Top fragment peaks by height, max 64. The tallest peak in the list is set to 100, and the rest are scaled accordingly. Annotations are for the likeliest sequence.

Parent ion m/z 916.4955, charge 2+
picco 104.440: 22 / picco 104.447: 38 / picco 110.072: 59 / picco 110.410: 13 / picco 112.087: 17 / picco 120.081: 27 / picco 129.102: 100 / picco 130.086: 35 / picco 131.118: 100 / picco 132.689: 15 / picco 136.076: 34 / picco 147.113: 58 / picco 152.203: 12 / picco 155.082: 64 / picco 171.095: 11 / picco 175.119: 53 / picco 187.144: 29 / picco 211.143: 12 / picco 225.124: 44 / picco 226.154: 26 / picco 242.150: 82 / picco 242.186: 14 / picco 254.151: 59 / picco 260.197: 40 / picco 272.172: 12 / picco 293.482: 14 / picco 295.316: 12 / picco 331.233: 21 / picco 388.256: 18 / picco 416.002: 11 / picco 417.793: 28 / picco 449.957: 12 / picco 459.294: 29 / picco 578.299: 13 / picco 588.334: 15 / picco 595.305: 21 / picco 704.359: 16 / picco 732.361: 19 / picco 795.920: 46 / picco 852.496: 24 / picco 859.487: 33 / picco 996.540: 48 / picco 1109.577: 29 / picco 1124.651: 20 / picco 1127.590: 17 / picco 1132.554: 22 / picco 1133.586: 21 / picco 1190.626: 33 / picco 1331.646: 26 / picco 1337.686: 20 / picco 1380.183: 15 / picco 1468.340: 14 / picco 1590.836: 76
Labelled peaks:
* 147.11 = y1 +K
* 260.20 = y2 +L
* 331.23 = y3 +A
* 388.26 = y4 +G
* 459.29 = y5 +A
* 588.33 = y6 +E
* 859.49 = y9 +GTL
* 996.54 = y10 +H
* 1133.59 = y11 +H
* 1190.63 = y12 +G
* 1337.69 = y13 +F
* 1590.84 = y16 +PGV
* 795.92 = y16^2
* 242.15 = b2 +IQ
* 129.10 = y1-H2O
* 130.09 = y1-NH3
* 242.19 = y2-H2O
* 225.12 = b2-NH3
* 155.08 = internal PG
* 254.15 = internal PGV
* 110.07 = imm(H)
* 120.08 = imm(F)
Sequence: IQPGVFGHHGTLEAGALK
Chance of being right: 99%
Mods: none; Error: +1.3 ppm; Matched intensity: 57%; Precursor neutral mass: 1830.976 Da

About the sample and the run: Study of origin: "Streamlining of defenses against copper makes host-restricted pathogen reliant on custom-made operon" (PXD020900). Derived from Bordetella bronchiseptica. The sample: material: cells; medium: Stainer-Scholte medium. Proteins were subjected to digestion with trypsin. Measured on Q Exactive.